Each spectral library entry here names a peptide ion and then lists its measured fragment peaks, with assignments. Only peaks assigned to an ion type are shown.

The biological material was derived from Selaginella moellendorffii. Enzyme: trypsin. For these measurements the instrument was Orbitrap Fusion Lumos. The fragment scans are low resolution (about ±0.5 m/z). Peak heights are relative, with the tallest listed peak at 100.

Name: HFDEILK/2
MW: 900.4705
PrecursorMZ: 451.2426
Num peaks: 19
257.17 8 a(2)
260.21 7 y(2)
285.17 20 b(2)
373.32 11 y(3)
400.36 16 b(3)
442.46 100 p-H2O^2+
502.39 13 y(4)
529.18 24 b(4)
530.33 9 b(4) M+1
614.43 6 a(5)
617.49 40 y(5)
618.51 16 y(5) M+1
642.43 37 b(5)
643.37 10 b(5) M+1
727.57 7 a(6)
755.51 61 b(6)
756.52 20 b(6) M+1
764.58 56 y(6)
765.58 25 y(6) M+1
Conf.: 0.99

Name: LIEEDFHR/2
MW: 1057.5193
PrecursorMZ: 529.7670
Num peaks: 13
199.30 13 a(2)
227.23 9 b(2)
416.89 25 y(6)^2+
459.37 8 y(3)
473.53 22 y(7)^2+
520.69 45 p-H2O^2+
574.42 11 y(4)
703.47 20 y(5)
704.37 8 y(5) M+1
814.60 7 y(6)-H2O
832.59 100 y(6)
833.58 51 y(6) M+1
884.65 7 b(7)
Conf.: 0.99

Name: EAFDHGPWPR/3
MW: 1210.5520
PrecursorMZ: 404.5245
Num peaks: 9
183.15 5 b(2)-H2O
272.21 39 y(2)
330.15 14 b(3)-H2O
338.11 84 y(8)^3+
375.41 15 y(6)^2+
432.96 100 y(7)^2+
458.39 11 y(3)
461.92 83 b(8)-H2O^2+
506.57 50 y(8)^2+
Conf.: 0.98